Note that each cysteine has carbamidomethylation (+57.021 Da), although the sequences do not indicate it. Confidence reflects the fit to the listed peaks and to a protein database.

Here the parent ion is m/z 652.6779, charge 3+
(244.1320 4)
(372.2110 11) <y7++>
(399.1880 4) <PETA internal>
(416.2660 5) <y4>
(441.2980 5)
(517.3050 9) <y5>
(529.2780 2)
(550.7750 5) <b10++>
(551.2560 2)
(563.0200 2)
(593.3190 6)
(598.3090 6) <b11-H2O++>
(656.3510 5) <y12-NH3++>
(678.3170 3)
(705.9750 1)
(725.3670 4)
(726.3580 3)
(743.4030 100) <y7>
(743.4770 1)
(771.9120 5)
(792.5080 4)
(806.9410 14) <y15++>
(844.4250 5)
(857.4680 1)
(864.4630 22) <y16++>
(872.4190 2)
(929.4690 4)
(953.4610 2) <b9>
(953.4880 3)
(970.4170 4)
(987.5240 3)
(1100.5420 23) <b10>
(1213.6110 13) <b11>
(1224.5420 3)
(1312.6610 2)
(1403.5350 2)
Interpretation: DLDAGRLPDFLPETAAVR
ID confidence: 0.90
Mods: none
Error: +0.3 ppm
Cleavages seen: 7 of 17
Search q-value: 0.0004
Protein: Malate synthase (MS1, Q6X898)
Position in protein: 55-72
Measured neutral mass: 1955.012 Da
Residues whose order the peaks leave open: D1-L2, A4-D9, P12-E13, A15-R18

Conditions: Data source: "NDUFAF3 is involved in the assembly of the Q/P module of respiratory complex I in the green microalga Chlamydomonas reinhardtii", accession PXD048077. The material is from Chlamydomonas reinhardtii. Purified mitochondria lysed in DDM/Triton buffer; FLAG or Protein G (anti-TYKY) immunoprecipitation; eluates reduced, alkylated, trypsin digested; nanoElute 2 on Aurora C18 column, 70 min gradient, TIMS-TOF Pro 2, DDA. Experimental condition: material: purified mitochondria; extract: immunoprecipitation eluate. The enzyme used for digestion was trypsin. The instrument was Q Exactive.